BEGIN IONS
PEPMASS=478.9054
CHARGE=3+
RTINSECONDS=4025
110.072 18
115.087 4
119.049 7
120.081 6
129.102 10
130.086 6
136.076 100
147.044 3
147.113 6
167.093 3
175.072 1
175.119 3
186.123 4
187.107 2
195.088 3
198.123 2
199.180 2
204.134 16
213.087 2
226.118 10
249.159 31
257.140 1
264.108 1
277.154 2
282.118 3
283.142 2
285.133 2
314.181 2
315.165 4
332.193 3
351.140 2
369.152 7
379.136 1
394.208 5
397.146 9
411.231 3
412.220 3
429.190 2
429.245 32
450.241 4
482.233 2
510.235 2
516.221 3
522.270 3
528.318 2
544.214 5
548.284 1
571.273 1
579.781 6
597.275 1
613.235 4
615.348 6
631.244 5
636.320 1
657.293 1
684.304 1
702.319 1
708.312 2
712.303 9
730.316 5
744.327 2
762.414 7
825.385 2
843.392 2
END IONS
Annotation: 147.11 (y1); 204.13 (y2); 332.19 (y3); 429.25 (y4); 528.32 (y5); 615.35 (y6); 762.41 (y7); 450.24 (y8++); 522.27 (y10++); 579.78 (y11++); 636.32 (y12++); 277.15 (b2); 129.10 (y1-H2O); 130.09 (y1-NH3); 186.12 (y2-H2O); 187.11 (y2-NH3); 314.18 (y3-H2O); 315.17 (y3-NH3); 412.22 (y4-NH3); 571.27 (y11-NH3++); 249.16 (a2); 167.09 (GH-CO internal); 195.09 (GH internal); 198.12 (PQ-CO internal); 226.12 (PQ internal); 257.14 (HF-CO internal); 264.11 (SGH-H2O internal); 282.12 (SGH internal); 283.14 (PQG internal); 285.13 (HF internal); 397.15 (DSGH internal); 429.19 (SGHF internal); 110.07 (H immonium); 120.08 (F immonium); 136.08 (Y immonium)
Rank 1: YIDSGHFSVPQGK - confident
Modifications: none
Chemical formula: C65H95N17O20
Theoretical neutral mass: 1433.6939 Da
Precursor mass error: +0.3 ppm
Explained intensity: 78%
Bonds covered: 11 of 12
Species: Glycine max
Precursor neutral mass: 1433.694 Da
Residues whose order the peaks leave open: S4-G5

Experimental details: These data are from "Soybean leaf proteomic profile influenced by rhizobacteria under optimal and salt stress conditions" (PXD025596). The material is from Glycine max. Conditions of this sample: material: leaf; setting: growth chamber, vermiculite; time: 28 days after planting. The proteins had been digested by trypsin. Run on Q Exactive HF.